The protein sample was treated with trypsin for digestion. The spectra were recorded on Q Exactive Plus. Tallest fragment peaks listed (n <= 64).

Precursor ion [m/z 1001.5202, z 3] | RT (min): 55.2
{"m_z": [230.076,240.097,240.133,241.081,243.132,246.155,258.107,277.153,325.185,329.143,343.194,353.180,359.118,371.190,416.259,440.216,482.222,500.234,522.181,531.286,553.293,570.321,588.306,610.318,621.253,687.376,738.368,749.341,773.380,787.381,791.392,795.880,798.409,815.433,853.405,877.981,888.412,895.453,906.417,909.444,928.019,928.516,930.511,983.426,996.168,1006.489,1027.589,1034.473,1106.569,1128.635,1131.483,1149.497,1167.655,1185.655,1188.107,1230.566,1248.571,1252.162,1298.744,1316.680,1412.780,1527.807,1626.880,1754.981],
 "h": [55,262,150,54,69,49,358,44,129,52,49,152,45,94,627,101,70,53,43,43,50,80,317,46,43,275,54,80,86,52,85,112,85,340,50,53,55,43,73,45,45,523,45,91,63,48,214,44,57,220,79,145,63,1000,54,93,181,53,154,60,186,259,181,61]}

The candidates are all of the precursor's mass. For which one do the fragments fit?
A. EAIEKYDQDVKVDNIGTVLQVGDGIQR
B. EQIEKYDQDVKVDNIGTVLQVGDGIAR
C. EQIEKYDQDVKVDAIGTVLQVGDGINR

B, peptide EQIEKYDQDVKVDNIGTVLQVGDGIAR.

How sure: 0.99
Annotation:
internal DN 230.08
b2-H2O 240.10
b2-NH3 241.08
internal IE 243.13
y2 246.16
b2 258.11
internal VDN 329.14
a3 343.19
b3-H2O 353.18
internal DQD 359.12
b3 371.19
y4 416.26
b4-H2O 482.22
b4 500.23
internal YDQD 522.18
y5 531.29
y6 588.31
b5-H2O 610.32
y7 687.38
b12 2+ 738.37
b6-H2O 773.38
b6 791.39
b13 2+ 795.88
y8-NH3 798.41
y8 815.43
y17 2+ 877.98
b7-H2O 888.41
b7 906.42
b15 2+ 909.44
y9 928.52
y10 1027.59
b8 1034.47
y21 2+ 1106.57
y11 1128.64
b9-H2O 1131.48
b9 1149.50
y12-H2O 1167.66
y12 1185.66
y22 2+ 1188.11
b10-H2O 1230.57
b10 1248.57
y23 2+ 1252.16
y13 1298.74
y24 2+ 1316.68
y14 1412.78
y15 1527.81
y16 1626.88
y17 1754.98